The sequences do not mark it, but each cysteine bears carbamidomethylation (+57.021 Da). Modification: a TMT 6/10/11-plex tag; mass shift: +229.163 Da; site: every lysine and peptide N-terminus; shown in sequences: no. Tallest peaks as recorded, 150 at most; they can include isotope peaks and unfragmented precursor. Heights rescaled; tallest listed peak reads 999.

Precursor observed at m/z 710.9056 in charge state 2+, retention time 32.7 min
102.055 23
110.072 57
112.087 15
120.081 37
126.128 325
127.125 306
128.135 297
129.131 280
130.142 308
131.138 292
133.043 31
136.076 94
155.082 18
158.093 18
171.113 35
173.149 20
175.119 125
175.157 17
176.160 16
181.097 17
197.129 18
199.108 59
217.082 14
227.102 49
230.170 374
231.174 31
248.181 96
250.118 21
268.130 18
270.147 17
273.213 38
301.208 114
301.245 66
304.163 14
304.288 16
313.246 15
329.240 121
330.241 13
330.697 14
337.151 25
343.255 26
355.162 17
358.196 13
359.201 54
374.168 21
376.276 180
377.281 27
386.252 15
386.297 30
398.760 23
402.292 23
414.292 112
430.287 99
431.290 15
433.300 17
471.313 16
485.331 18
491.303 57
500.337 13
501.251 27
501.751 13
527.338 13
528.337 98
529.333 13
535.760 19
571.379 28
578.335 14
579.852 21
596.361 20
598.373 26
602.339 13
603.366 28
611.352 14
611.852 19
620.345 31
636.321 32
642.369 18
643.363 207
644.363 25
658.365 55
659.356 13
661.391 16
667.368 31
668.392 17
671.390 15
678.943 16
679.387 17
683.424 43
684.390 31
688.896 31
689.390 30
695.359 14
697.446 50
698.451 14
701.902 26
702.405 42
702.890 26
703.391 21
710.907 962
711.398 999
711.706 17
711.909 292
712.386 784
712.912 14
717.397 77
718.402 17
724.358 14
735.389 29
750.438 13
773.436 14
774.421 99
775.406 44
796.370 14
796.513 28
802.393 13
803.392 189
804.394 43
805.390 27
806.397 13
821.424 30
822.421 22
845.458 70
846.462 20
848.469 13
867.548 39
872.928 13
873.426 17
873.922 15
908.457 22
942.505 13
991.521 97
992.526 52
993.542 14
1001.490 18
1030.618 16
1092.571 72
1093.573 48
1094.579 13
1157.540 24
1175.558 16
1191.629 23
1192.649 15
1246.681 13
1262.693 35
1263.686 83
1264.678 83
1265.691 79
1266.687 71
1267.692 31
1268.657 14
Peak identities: 102.06 [imm. E], 112.09 [imm. R-NH3], 126.13 [tag reporter], 127.13 [tag reporter], 128.14 [tag reporter], 129.13 [tag reporter], 130.14 [tag reporter], 131.14 [tag reporter], 136.08 [imm. Y], 158.09 [y1-NH3], 175.12 [y1], 230.17 [tag ion], 231.17 [tag ion isotope], 270.15 [int TPA], 301.25 [a1], 304.16 [y2], 329.24 [b1], 330.24 [b1 isotope], 374.17 [y3-NH3], 402.29 [a2], 430.29 [b2], 431.29 [b2 isotope], 527.34 [b3], 598.37 [b4], 697.45 [b5], 698.45 [b5 isotope], 701.90 [precursor-H2O²⁺], 702.41 [precursor-H2O²⁺ isotope], 710.91 [precursor²⁺], 724.36 [y6], 796.51 [b6], 867.55 [b7], 991.52 [y9], 992.53 [y9 isotope], 1030.62 [b8], 1092.57 [y10], 1093.57 [y10 isotope], 1094.58 [y10 2nd isotope], 1246.68 [b10]
Possible peptides: {"VTPAVVAYSER": "99%"}
PTMs: only the fixed ones
Molecular formula: C61[13C]4H106N15[15N]O19
Theoretical neutral mass: 1419.7925 Da
Mass error: +2.9 ppm
Cleavages seen: 10 of 10
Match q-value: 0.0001
Neutral mass: 1419.797 Da
Order not shown by the fragments: none

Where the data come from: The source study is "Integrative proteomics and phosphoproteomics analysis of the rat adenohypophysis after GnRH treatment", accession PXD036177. This sample is of Rattus norvegicus origin. Sample conditions: material: adenohypophysis; multiplexed conditions: negative control and GnRH (gonadorelin) treated. The enzyme used for digestion was trypsin. Spectra were acquired by HCD fragmentation; the instrument was Q Exactive HF.